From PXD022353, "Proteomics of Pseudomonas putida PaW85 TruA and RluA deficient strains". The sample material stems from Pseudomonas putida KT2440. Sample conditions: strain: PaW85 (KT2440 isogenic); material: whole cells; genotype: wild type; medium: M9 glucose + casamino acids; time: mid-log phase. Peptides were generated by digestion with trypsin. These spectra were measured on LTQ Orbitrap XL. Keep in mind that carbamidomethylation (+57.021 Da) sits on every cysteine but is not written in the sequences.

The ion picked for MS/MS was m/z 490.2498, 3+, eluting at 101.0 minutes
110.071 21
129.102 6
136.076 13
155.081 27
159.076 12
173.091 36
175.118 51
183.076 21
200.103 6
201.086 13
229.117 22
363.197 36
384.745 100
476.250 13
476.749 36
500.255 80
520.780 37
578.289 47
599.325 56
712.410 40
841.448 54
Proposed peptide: EALDAQELVHSTR
P(correct): 99%
Modifications: none; Chemical formula: C61H101N19O23; Calculated mass: 1467.7318 Da; Explained intensity: 78%; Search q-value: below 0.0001; Protein match: Aminoglycoside phosphotransferase domain-containing protein (PP_4684, Q88DY4); Position in protein: 485-497; Organism: Pseudomonas putida; Residues whose order the peaks leave open: E1-A2, A5-Q6, S11-T12
Ions assigned:
  110.071 immonium H
  173.091 a2
  175.118 y1
  183.076 b2-18
  200.103 int AQ
  201.086 b2
  229.117 int LD
  363.197 y3
  476.250 y8-18^2+
  476.749 y8-17^2+
  500.255 y4
  520.780 y9^2+
  578.289 y10^2+
  599.325 y5
  712.410 y6
  841.448 y7